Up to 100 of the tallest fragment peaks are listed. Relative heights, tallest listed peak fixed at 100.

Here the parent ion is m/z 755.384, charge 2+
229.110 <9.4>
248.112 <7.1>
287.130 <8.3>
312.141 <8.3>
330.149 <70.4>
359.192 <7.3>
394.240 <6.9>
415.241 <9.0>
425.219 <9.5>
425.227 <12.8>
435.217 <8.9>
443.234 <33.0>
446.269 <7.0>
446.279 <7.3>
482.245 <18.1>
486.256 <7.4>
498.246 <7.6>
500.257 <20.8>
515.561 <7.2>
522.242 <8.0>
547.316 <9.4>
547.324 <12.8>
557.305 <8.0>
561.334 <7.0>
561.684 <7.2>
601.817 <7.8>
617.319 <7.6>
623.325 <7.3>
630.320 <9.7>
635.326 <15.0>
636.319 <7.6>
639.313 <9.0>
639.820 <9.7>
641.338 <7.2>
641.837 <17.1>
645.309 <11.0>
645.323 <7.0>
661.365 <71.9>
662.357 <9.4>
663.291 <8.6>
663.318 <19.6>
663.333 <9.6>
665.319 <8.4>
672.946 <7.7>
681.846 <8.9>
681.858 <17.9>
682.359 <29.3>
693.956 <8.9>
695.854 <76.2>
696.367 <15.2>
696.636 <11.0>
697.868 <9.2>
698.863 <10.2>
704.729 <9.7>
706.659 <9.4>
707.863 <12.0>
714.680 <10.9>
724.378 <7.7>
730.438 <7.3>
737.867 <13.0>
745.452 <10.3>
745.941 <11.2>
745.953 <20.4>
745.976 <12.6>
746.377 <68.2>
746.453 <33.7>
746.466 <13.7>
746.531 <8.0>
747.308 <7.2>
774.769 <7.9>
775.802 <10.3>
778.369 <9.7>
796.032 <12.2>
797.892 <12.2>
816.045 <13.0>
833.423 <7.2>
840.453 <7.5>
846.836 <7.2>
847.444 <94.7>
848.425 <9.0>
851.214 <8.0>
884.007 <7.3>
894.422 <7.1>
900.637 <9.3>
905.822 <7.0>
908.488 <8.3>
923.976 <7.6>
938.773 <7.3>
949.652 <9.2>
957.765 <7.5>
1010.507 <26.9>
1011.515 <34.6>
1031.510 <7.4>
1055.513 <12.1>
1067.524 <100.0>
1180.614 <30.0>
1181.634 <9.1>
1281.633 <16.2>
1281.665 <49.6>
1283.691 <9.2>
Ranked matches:
1. PMTLGYWNTRGLT (99%)
Formula: C68H104N18O19S; Calculated mass: 1508.7446 Da; Protein's organism: Mus musculus; Precursor neutral mass: 1508.753 Da; Order not fixed by the main ion series: P1-M2, R10-G11
Ion assignments: 446.269 -> y4 | 547.316 -> y5 +T | 661.365 -> y6 +N | 847.444 -> y7 +W | 1010.507 -> y8 +Y | 1067.524 -> y9 +G | 1180.614 -> y10 +L | 1281.665 -> y11 +T | 641.338 -> y11^2 | 330.149 -> b3 +PMT | 443.234 -> b4 +L | 500.257 -> b5 +G | 663.318 -> b6 +Y | 639.313 -> b11^2 | 695.854 -> b12^2 +L | 312.141 -> b3-H2O | 425.219 -> b4-H2O | 482.245 -> b5-H2O | 645.309 -> b6-H2O | 415.241 -> a4 | 635.326 -> a6 | 746.377 -> precursor-H2O^2 | 639.820 -> b11^2+i

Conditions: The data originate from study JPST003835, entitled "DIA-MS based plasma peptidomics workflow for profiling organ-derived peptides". The sample was taken from Mus musculus. Sample conditions: material: liver; extract: endogenous peptide extract. These peptides were analyzed without prior protease digestion. Instrument | timsTOF HT.